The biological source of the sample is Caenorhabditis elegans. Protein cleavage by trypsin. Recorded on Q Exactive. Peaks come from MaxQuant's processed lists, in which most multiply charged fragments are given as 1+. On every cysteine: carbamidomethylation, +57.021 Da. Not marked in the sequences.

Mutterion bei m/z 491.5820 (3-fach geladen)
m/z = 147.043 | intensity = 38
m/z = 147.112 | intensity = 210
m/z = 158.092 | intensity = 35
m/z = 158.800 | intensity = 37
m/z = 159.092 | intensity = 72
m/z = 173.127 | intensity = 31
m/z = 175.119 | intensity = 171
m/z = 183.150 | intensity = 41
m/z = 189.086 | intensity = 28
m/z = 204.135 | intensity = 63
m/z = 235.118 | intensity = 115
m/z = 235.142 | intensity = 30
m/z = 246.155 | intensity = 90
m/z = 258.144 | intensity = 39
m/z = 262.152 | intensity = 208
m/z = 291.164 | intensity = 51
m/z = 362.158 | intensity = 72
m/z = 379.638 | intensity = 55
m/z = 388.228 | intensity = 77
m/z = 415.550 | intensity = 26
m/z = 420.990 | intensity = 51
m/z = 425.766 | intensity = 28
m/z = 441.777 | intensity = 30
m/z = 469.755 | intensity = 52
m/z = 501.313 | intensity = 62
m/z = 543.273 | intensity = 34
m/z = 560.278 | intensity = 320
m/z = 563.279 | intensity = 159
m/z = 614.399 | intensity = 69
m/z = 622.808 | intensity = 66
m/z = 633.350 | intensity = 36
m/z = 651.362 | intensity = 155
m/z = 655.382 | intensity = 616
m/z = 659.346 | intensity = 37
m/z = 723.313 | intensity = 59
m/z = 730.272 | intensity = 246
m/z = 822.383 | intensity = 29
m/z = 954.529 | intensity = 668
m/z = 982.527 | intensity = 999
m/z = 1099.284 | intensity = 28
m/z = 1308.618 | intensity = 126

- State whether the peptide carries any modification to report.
  No modifications to list.

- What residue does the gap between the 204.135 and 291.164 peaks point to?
  Gap 87.029: serine (S), residue mass 87.032.

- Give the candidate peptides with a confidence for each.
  {"HPFVIGVCGGSASGK": 0.99}

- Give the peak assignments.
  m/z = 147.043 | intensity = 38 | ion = n/a
m/z = 147.112 | intensity = 210 | ion = y1
m/z = 158.092 | intensity = 35 | ion = n/a
m/z = 158.800 | intensity = 37 | ion = n/a
m/z = 159.092 | intensity = 72 | ion = n/a
m/z = 173.127 | intensity = 31 | ion = n/a
m/z = 175.119 | intensity = 171 | ion = n/a
m/z = 183.150 | intensity = 41 | ion = n/a
m/z = 189.086 | intensity = 28 | ion = n/a
m/z = 204.135 | intensity = 63 | ion = y2
m/z = 235.118 | intensity = 115 | ion = b2
m/z = 235.142 | intensity = 30 | ion = n/a
m/z = 246.155 | intensity = 90 | ion = n/a
m/z = 258.144 | intensity = 39 | ion = n/a
m/z = 262.152 | intensity = 208 | ion = n/a
m/z = 291.164 | intensity = 51 | ion = y3
m/z = 362.158 | intensity = 72 | ion = y8^2
m/z = 379.638 | intensity = 55 | ion = n/a
m/z = 388.228 | intensity = 77 | ion = n/a
m/z = 415.550 | intensity = 26 | ion = n/a
m/z = 420.990 | intensity = 51 | ion = n/a
m/z = 425.766 | intensity = 28 | ion = n/a
m/z = 441.777 | intensity = 30 | ion = n/a
m/z = 469.755 | intensity = 52 | ion = n/a
m/z = 501.313 | intensity = 62 | ion = n/a
m/z = 543.273 | intensity = 34 | ion = n/a
m/z = 560.278 | intensity = 320 | ion = n/a
m/z = 563.279 | intensity = 159 | ion = y7
m/z = 614.399 | intensity = 69 | ion = n/a
m/z = 622.808 | intensity = 66 | ion = n/a
m/z = 633.350 | intensity = 36 | ion = b6-H2O
m/z = 651.362 | intensity = 155 | ion = b6
m/z = 655.382 | intensity = 616 | ion = n/a
m/z = 659.346 | intensity = 37 | ion = y14-H2O^2
m/z = 723.313 | intensity = 59 | ion = y8
m/z = 730.272 | intensity = 246 | ion = n/a
m/z = 822.383 | intensity = 29 | ion = y9
m/z = 954.529 | intensity = 668 | ion = n/a
m/z = 982.527 | intensity = 999 | ion = n/a
m/z = 1099.284 | intensity = 28 | ion = n/a
m/z = 1308.618 | intensity = 126 | ion = b14-H2O

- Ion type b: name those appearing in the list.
  b2 and b6.

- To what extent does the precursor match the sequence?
  The theoretical value, m/z 491.5820, yields a relative error of 0.0 ppm.